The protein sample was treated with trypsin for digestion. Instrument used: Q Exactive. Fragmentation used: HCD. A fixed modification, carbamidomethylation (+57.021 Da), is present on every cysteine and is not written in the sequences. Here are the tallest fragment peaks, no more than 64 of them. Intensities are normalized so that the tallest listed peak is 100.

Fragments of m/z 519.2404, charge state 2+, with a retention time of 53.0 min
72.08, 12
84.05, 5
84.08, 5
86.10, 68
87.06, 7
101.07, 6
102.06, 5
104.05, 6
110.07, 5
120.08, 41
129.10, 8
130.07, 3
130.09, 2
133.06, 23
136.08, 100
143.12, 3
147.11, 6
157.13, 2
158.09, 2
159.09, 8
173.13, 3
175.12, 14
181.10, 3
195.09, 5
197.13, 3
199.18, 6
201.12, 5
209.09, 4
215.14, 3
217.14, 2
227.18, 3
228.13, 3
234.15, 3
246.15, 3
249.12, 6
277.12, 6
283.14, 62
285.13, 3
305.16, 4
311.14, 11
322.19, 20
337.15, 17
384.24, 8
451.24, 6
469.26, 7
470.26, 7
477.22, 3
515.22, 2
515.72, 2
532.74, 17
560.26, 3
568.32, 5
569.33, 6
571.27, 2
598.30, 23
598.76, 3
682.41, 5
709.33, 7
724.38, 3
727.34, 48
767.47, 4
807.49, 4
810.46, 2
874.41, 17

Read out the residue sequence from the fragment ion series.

A precursor at m/z 519.2404 with charge 2+ means a neutral mass of 1036.466 Da.

y fragments, read from the C-terminus, starting with one water and one proton (19.018):
y1 175.12: +156.10 = R
y2 322.19: +147.07 = F
y4 598.30: +276.11 = a gap, perhaps E + F
y5 727.34: +129.04 = E
y6 874.41: +147.07 = F
Interval from the last y ion to the full peptide (MH+): 163.06 = Y

Together the steps give YFE[gap 276.11]FR, with each open stretch written as its mass.

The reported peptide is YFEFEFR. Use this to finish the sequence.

The gap of 276.11 is FE, calculated 276.111.
Calculated mass 1036.465 Da; observed 1036.466 Da.

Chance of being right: 99%
Interpreted peaks: E-H2O immonium = 84.05, E immonium = 102.06, F immonium = 120.08, Y immonium = 136.08, y_1-NH3 = 158.09, y_1 = 175.12, FE-CO internal = 249.12, FE internal = 277.12, a_2 = 283.14, y_2-NH3 = 305.16, b_2 = 311.14, y_2 = 322.19, y_4 = 598.30, y_5-H2O = 709.33, y_5 = 727.34, y_6 = 874.41